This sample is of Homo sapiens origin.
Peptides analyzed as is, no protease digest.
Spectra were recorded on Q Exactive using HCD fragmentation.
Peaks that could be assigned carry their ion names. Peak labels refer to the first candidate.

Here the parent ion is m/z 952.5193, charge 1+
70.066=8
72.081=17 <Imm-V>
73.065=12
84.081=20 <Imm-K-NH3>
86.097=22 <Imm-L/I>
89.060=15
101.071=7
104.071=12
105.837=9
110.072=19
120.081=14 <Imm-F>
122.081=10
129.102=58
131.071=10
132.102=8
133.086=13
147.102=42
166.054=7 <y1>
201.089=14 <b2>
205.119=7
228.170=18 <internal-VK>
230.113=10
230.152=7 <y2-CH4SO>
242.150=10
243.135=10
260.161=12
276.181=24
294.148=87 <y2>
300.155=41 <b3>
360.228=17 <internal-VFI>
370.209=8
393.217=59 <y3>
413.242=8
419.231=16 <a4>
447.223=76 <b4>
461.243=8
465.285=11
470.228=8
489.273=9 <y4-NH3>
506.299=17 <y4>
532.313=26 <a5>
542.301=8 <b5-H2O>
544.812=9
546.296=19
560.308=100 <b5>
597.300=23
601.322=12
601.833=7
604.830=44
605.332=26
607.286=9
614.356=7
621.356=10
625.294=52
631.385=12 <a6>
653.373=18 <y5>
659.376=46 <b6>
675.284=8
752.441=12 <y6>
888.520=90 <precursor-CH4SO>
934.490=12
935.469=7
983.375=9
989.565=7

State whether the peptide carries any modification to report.
Reportable modification: yes; oxidation on M8.

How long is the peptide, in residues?
8 amino acid residues.

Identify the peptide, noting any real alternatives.
AEVFIVKM[+15.9949], 0.99

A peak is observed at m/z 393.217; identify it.
m/z 393.217 is labelled y3, which refers to the last 3 residues (VKM), charge 1+.

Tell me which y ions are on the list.
y1, y2, y3, y4, y5 and y6.